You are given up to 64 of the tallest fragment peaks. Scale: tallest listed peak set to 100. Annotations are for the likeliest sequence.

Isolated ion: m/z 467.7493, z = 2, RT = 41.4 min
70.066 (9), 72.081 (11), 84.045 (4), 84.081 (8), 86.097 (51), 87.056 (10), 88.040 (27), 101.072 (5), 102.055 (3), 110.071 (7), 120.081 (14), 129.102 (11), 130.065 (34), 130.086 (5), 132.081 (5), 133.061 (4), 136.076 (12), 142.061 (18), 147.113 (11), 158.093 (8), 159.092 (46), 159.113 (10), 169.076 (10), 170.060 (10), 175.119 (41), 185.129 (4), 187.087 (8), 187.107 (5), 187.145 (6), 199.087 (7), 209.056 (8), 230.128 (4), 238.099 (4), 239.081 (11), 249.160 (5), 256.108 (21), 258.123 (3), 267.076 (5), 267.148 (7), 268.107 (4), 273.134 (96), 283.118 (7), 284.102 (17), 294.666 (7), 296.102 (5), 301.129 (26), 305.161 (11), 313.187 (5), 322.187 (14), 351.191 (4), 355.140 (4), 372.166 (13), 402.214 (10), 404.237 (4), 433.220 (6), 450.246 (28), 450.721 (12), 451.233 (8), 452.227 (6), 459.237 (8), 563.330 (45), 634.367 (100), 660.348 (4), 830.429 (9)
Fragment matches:
* 175.119 = y1
* 322.187 = y2
* 450.246 = y3
* 563.330 = y4
* 634.367 = y5
* 301.129 = b2
* 372.166 = b3
* 158.093 = y1-NH3
* 305.161 = y2-NH3
* 433.220 = y3-NH3
* 402.214 = y6-NH3++
* 283.118 = b2-H2O
* 284.102 = b2-NH3
* 355.140 = b3-NH3
* 87.056 = a1
* 273.134 = a2
* 459.237 = precursor-NH3++
* 185.129 = int. AI
* 230.128 = int. WA-CO
* 258.123 = int. WA
* 313.187 = int. AIQ
* 84.045 = Q-NH3 immonium
* 86.097 = L/I immonium
* 101.072 = Q immonium
* 120.081 = F immonium
* 159.092 = W immonium
Hits:
  NWAIQFR [0.99]
Modifications: none
Chemical formula: C44H63N13O10
Calculated mass: 933.4821 Da
Share of listed intensity explained: 63%
From protein: 4-alpha-glucanotransferase (PSYICH_LOCUS3778, A0A9P0G975)
Residues: 637-643
Species: Psylliodes chrysocephalus
Precursor neutral mass: 933.484 Da
Order not fixed by the main ion series: N1-W2

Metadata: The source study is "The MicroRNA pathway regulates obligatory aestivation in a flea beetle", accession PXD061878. Sample organism: Psylliodes chrysocephalus. Sample conditions: material: whole body, adult females (pool of 4). The protease here was trypsin. Spectra were recorded on Q Exactive using HCD fragmentation.